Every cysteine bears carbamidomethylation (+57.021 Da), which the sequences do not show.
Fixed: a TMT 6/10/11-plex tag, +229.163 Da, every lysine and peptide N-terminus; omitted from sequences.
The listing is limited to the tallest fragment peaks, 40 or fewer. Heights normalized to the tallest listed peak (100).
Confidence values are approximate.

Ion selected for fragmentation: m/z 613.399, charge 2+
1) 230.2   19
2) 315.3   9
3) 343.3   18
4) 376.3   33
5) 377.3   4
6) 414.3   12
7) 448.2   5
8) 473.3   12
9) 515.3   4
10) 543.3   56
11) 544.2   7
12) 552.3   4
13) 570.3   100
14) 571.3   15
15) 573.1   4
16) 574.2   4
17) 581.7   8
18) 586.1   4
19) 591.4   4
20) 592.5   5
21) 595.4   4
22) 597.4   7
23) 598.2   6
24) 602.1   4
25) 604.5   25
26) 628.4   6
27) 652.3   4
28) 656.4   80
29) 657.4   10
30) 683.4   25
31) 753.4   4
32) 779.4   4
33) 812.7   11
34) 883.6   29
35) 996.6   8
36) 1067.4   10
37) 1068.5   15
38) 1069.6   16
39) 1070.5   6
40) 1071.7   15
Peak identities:
| m/z | ion |
|---|---|
| 315.3 | a1 |
| 343.3 | b1 |
| 376.3 | y1 |
| 377.3 | y1 M+1 |
| 414.3 | b2 |
| 473.3 | y2 |
| 515.3 | a3 |
| 543.3 | b3 |
| 544.2 | b3 M+1 |
| 552.3 | y3-H2O |
| 570.3 | y3 |
| 571.3 | y3 M+1 |
| 604.5 | prec-H2O^2 |
| 628.4 | a4 |
| 656.4 | b4 |
| 657.4 | b4 M+1 |
| 683.4 | y4 |
| 753.4 | b5 |
| 812.7 | y5 |
| 883.6 | y6 |
Best match: LAQ(deam)IPPK
Confidence: confident
Modified residues: deamidation on Q3
Monoisotopic mass: 1224.7848 Da
Matched intensity: 75%
Cleavages seen: 6 of 6
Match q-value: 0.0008
Source protein: Protein PALS1 (PALS1, Q8N3R9)
Taxon: Homo sapiens
Stretches of unproven order: none

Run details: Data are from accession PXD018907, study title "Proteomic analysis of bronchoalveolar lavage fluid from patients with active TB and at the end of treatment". Source species: Homo sapiens. The sample: material: bronchoalveolar lavage fluid supernatant; mixed groups: active TB pretreatment and end of treatment in one TMT set; extract: albumin and IgG depleted, C18 StageTip fractionated peptides; fraction: fraction 5. Proteolysis was carried out with trypsin. The measurements used Orbitrap Fusion Lumos as the mass spectrometer and CID for fragmentation. MS2 resolution: low (0.5 m/z tolerance).